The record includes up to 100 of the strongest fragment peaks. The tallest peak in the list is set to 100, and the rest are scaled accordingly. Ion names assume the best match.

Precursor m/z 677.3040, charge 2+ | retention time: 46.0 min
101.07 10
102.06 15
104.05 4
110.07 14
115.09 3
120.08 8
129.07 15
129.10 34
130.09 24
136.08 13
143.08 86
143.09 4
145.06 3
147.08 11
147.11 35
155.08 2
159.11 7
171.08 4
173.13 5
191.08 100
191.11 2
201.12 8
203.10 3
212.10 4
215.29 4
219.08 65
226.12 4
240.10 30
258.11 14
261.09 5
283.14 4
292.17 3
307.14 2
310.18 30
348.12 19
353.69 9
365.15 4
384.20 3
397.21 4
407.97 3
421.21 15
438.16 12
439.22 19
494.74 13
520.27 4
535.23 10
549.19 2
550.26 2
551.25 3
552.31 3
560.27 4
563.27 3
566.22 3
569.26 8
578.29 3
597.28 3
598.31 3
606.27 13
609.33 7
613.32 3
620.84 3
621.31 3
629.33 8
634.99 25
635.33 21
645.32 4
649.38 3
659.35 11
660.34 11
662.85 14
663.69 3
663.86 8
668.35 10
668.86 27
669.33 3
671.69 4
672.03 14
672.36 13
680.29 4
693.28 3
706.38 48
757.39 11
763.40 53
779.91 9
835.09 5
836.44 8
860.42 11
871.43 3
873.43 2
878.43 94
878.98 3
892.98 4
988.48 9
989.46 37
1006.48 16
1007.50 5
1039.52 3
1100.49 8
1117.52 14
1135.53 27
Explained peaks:
147.11,y1
310.18,y2
439.22,y3
552.31,y4
609.33,y5
706.38,y6
353.69,y6²⁺
763.40,y7
878.43,y8
1006.48,y9
1135.53,y10
219.08,b2
348.12,b3
129.10,y1-H2O
130.09,y1-NH3
292.17,y2-H2O
421.21,y3-H2O
860.42,y8-H2O
988.48,y9-H2O
989.46,y9-NH3
494.74,y9-H2O²⁺
1117.52,y10-H2O
191.08,a2
155.08,int GP
212.10,int GPG
240.10,int EQ-H2O
258.11,int EQ
261.09,int ME
397.21,int PGLE
101.07,imm Q
102.06,imm E
104.05,imm M
136.08,imm Y
Candidate peptides:
#1 SMEQN[Deamidated]GPGLEYK | near certain, 99%
PTMs: deamidation on N5
Chemical formula: C57H88N14O22S
Calculated monoisotopic mass: 1352.5918 Da
Matched intensity: 60%
Backbone bonds with an ion: 10 of 11
Observed mass: 1352.593 Da
Order not shown by the fragments: S1-M2

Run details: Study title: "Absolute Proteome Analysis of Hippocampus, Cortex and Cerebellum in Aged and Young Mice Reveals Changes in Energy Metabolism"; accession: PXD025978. Sample origin: Mus musculus. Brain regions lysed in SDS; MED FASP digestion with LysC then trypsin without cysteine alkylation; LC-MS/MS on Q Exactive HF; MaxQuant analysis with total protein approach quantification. Recorded for this sample: strain: C57BL/10J; extract: SDS lysate, MED FASP LysC and trypsin digest. Proteins were subjected to digestion with trypsin. Peptides were fragmented with HCD and the spectra were recorded on Q Exactive HF.